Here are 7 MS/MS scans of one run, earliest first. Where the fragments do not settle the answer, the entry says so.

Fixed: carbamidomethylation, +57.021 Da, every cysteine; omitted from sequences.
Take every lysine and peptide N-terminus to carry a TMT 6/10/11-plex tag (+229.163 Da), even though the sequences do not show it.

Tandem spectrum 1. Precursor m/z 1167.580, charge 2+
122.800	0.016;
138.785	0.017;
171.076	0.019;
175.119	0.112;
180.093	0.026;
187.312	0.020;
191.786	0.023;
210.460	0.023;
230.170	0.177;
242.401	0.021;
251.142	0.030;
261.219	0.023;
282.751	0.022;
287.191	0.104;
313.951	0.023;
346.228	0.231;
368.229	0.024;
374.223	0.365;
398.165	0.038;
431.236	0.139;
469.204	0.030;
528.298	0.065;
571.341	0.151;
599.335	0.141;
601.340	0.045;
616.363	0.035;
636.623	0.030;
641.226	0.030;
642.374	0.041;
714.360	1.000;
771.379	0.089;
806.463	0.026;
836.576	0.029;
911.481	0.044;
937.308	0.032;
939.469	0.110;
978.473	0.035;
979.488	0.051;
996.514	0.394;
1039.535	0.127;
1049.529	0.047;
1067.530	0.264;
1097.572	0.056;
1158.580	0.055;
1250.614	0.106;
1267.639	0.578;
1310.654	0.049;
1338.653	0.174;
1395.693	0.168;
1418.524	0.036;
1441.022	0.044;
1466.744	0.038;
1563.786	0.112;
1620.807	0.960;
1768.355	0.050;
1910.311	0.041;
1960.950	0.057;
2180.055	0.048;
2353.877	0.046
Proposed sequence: GSPGADGPAGAP[Oxidation]GTP[Oxidation]GPQGIAGQR 0.70; else anything else 0.30
Ions assigned:
175.119  y1
431.236  y4
601.340  y6
1097.572  y11
1267.639  y13
1395.693  y15
1466.744  y16
1563.786  y17
1620.807  y18
1960.950  y22
287.191  b1
374.223  b2
528.298  b4
599.335  b5
714.360  b6
771.379  b7
939.469  b9
1067.530  b11
1338.653  b14
979.488  y10-17
1250.614  y13-17
1049.529  b11-18
346.228  a2
571.341  a5
911.481  a9
1039.535  a11
1310.654  a14
1158.580  precursor-18^2
171.076  int P[Oxidation]G
398.165  int PGADG
230.170  whole tag

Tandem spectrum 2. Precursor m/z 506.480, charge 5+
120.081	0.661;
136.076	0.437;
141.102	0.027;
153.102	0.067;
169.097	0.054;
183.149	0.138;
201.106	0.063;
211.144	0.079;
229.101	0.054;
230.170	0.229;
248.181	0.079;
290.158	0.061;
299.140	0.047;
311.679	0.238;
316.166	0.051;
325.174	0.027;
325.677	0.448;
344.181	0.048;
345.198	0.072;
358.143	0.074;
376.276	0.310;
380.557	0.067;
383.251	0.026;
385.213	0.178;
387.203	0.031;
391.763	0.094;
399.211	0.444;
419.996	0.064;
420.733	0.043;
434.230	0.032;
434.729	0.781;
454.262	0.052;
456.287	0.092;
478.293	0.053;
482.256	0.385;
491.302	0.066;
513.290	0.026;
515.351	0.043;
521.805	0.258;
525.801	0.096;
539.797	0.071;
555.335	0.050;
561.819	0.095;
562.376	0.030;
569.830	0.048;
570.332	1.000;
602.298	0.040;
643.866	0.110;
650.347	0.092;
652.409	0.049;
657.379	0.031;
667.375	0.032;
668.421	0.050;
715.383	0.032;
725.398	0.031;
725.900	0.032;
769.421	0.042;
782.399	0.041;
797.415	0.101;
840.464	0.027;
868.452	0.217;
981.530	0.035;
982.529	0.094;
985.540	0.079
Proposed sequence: DHPAFAPLYFPMELHRK isolated at M+1 0.99
Ions assigned:
376.276  y1
391.763  y4^2
456.287  y5^2
521.805  y6^2
570.332  y7^2
380.557  y7^3
643.866  y8^2
725.398  y9^2
345.198  b1
482.256  b2
290.158  b3^2
650.347  b4
325.677  b4^2
797.415  b5
399.211  b5^2
868.452  b6
434.729  b6^2
539.797  b8^2
515.351  y2-17
652.409  y3-17
383.251  y4-17^2
513.290  y6-17^2
561.819  y7-17^2
454.262  a2
769.421  a5
141.102  int PA-28
169.097  int PA
183.149  int PL-28
201.106  int PM-28
211.144  int PL
229.101  int PM
316.166  int PAF
358.143  int PME
387.203  int PAFA
120.081  F immonium
136.076  Y immonium
230.170  whole tag
725.900  y9^2+i

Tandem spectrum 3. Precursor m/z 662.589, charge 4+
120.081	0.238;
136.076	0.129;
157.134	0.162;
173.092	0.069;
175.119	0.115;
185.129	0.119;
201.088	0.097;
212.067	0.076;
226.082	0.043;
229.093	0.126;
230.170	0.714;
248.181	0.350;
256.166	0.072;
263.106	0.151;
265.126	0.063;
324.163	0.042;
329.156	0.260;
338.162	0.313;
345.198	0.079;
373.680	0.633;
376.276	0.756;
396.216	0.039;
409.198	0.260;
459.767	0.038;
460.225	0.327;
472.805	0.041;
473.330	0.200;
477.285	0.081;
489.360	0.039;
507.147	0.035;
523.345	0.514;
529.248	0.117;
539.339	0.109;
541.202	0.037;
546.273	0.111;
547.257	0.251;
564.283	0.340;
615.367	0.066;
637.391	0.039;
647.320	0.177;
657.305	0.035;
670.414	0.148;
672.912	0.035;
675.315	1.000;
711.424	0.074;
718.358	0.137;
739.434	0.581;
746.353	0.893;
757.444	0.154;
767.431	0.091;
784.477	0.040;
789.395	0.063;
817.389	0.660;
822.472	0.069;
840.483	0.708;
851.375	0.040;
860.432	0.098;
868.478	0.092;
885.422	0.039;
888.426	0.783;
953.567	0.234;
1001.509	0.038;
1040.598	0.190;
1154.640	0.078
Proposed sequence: DDSQAAAIAENNNSIM[Oxidation]SFFK 0.90
Ions assigned:
376.276  y1
523.345  y2
670.414  y3
757.444  y4
345.198  b1
460.225  b2
547.257  b3
675.315  b4
746.353  b5
817.389  b6
888.426  b7
1001.509  b8
739.434  y4-18
840.483  y5-64
953.567  y6-64
1040.598  y7-64
1154.640  y8-64
529.248  b3-18
657.305  b4-18
647.320  a4
718.358  a5
789.395  a6
860.432  a7
157.134  int AI-28
173.092  int AE-28
185.129  int AI
201.088  int AE
229.093  int NN
256.166  int AAI
120.081  F immonium
230.170  whole tag

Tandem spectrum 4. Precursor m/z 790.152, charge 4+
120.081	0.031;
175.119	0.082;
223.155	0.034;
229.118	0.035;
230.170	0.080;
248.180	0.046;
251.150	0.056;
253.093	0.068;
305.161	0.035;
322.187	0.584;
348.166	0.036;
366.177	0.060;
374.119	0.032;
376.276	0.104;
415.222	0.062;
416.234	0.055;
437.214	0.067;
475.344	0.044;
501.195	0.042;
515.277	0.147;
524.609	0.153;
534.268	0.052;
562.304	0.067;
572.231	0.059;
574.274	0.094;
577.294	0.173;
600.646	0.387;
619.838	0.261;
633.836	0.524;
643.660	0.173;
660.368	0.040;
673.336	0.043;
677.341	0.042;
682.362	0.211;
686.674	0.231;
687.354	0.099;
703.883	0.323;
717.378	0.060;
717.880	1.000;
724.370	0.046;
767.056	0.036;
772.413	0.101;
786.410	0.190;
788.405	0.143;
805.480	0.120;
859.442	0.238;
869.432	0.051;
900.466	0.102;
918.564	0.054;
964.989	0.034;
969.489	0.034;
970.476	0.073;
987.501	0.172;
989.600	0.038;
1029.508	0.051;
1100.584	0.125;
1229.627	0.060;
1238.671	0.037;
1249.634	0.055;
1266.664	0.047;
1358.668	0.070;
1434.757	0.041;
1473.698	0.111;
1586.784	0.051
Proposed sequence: GEAGERGPP[Oxidation]GLPAHLDEELQATLHDFR 0.70; else anything else 0.30
Ions assigned:
175.119  y1
322.187  y2
437.214  y3
574.274  y4
687.354  y5
788.405  y6
859.442  y7
987.501  y8
1100.584  y9
1229.627  y10
1358.668  y11
1473.698  y12
1586.784  y13
416.234  b2
673.336  b5
415.222  b6^2
577.294  b10^2
1266.664  b11
633.836  b11^2
682.362  b12^2
1434.757  b13
717.880  b13^2
786.410  b14^2
524.609  b14^3
562.304  b15^3
900.466  b16^2
600.646  b16^3
964.989  b17^2
643.660  b17^3
1029.508  b18^2
686.674  b18^3
724.370  b19^3
767.056  b20^3
305.161  y2-17
969.489  y8-18
970.476  y8-17
869.432  b7-17
1249.634  b11-17
1238.671  a11
223.155  int HL-28
229.118  int LD
251.150  int HL
253.093  int HD
366.177  int HLD
374.119  int DEE
534.268  int PAHLD
120.081  F immonium
230.170  whole tag

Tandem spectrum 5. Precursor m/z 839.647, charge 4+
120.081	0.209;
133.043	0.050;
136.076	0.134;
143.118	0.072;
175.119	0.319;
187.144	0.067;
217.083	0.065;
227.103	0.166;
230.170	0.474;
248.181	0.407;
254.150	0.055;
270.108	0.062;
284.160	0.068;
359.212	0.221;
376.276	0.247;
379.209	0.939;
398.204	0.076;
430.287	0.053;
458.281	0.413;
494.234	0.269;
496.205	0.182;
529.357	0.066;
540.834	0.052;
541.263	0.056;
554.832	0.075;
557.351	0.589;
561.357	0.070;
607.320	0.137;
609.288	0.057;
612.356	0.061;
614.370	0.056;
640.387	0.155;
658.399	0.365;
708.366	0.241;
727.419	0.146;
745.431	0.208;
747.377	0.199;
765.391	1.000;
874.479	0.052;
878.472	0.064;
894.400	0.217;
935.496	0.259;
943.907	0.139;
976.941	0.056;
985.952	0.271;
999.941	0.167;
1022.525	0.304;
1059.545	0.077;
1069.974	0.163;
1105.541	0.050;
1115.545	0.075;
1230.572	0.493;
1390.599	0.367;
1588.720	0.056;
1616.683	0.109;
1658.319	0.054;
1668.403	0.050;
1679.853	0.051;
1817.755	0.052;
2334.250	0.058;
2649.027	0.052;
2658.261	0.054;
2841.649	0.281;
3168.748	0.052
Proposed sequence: EVVTSED[Dehydrated]GSDCPEAM[Oxidation]DLGTLSGIGTLDGFR 0.30; else EVVTSEDGSD[Dehydrated]CPEAM[Oxidation]DLGTLSGIGTLDGFR 0.25; else EVVTSEDGS[Dehydrated]DCPEAM[Oxidation]DLGTLSGIGTLDGFR 0.20; else anything else 0.25
Ions assigned (first sequence):
175.119  y1
379.209  y3
494.234  y4
607.320  y5
708.366  y6
765.391  y7
878.472  y8
935.496  y9
1022.525  y10
359.212  b1
458.281  b2
557.351  b3
658.399  b4
745.431  b5
874.479  b6
1115.545  b9
1230.572  b10
1390.599  b11
1616.683  b13
747.377  y7-18
640.387  b4-18
727.419  b5-18
430.287  a2
529.357  a3
217.083  int SE
227.103  int PE
120.081  F immonium
133.043  C(cam) immonium
230.170  whole tag

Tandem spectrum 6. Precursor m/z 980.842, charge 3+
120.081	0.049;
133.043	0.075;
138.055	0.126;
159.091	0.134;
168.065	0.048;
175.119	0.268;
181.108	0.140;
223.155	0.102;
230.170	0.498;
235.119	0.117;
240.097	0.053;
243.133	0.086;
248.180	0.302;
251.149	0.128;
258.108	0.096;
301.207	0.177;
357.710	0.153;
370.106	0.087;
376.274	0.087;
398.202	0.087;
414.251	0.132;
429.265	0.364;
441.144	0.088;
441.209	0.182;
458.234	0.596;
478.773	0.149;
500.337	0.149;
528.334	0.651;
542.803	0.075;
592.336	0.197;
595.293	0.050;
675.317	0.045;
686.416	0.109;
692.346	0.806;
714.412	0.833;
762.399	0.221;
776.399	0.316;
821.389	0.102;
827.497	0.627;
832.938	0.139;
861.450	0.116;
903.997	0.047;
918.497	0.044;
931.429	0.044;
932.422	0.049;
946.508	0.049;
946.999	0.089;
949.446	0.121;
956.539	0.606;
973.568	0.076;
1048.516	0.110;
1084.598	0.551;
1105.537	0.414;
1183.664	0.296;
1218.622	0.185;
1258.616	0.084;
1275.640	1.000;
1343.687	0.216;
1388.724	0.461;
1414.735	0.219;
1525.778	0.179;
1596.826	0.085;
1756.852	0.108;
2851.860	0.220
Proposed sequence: AQVWLEQVCAHLGLGVQEPHPGER isolated at M+1 0.99
Ions assigned:
175.119  y1
458.234  y4
595.293  y5
692.346  y6
821.389  y7
949.446  y8
1048.516  y9
1105.537  y10
1218.622  y11
1275.640  y12
1388.724  y13
1525.778  y14
1596.826  y15
1756.852  y16
301.207  b1
429.265  b2
528.334  b3
714.412  b4
827.497  b5
956.539  b6
1084.598  b7
1183.664  b8
1343.687  b9
1414.735  b10
776.399  b11^2
832.938  b12^2
861.450  b13^2
946.508  b15^2
441.209  y4-17
675.317  y6-17
931.429  y8-18
932.422  y8-17
1258.616  y12-17
500.337  a3
686.416  a4
223.155  int HL-28
235.119  int PH
240.097  int EQ-18
243.133  int LE
251.149  int HL
258.108  int EQ
133.043  C(cam) immonium
159.091  W immonium
230.170  whole tag

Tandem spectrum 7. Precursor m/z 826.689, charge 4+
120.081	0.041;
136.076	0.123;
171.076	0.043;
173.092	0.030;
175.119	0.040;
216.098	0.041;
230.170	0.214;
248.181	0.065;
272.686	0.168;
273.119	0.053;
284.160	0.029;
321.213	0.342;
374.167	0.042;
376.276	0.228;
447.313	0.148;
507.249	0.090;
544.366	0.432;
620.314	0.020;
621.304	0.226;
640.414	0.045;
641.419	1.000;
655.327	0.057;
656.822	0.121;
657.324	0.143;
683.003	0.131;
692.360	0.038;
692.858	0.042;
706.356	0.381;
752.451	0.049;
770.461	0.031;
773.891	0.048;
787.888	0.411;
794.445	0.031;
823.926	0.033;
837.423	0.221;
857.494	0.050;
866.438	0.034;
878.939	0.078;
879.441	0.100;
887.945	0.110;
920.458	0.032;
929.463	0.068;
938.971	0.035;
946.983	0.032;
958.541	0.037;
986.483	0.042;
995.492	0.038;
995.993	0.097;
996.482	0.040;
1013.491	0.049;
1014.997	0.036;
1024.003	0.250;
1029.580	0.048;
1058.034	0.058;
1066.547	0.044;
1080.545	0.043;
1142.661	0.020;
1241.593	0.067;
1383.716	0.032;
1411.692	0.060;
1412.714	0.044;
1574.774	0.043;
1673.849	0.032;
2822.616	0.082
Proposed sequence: FYDRSDIDAVYVTTNGIIATSEPPAK isolated at M+2 0.99
Ions assigned:
376.276  y1
447.313  y2
544.366  y3
272.686  y3^2
641.419  y4
321.213  y4^2
770.461  y5
857.494  y6
958.541  y7
1029.580  y8
1142.661  y9
655.327  b3
1013.491  b6
507.249  b6^2
1241.593  b8
621.304  b8^2
656.822  b9^2
706.356  b10^2
1574.774  b11
787.888  b11^2
1673.849  b12
837.423  b12^2
887.945  b13^2
995.492  b15^2
1024.003  b16^2
1080.545  b17^2
752.451  y5-18
878.939  b13-18^2
879.441  b13-17^2
929.463  b14-18^2
986.483  b15-18^2
1014.997  b16-18^2
173.092  int AT
216.098  int TN
273.119  int TNG
374.167  int TTNG
120.081  F immonium
136.076  Y immonium
230.170  whole tag
657.324  b9^2+i
995.993  b15^2+i

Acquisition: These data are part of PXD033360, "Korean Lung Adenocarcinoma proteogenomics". The sample was taken from Homo sapiens. Sample conditions: material: lung tissue; clinical group: never-smoker lung adenocarcinoma without EGFR or ALK alteration; extract: tryptic peptides, high-pH reversed-phase fraction, global proteome; fraction: 18. The protein sample was treated with trypsin for digestion. The spectra come from Q Exactive, and fragmentation was by HCD.